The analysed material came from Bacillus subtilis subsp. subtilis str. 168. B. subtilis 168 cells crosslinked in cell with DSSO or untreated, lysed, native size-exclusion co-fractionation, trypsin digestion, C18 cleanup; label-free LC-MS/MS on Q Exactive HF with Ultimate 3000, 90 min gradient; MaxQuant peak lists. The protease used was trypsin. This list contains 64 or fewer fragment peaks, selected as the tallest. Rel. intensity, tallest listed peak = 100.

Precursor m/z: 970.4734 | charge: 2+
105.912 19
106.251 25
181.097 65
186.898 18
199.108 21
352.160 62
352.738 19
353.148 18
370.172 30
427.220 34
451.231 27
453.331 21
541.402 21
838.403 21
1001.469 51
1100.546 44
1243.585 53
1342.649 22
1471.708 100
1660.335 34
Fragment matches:
838.403	y8
1001.469	y9 +Y
1100.546	y10 +V
1243.585	y11 +E[Methyl]
1342.649	y12 +V
1471.708	y13 +E
370.172	b4
352.160	b4-H2O
353.148	b4-NH3
451.231	b5-H2O
181.097	internal-PT-H2O
199.108	internal-PT
427.220	internal-PTVE
Best hit: GNPTVEVE[Methyl]VYTETGAFGR (tentative, 40%)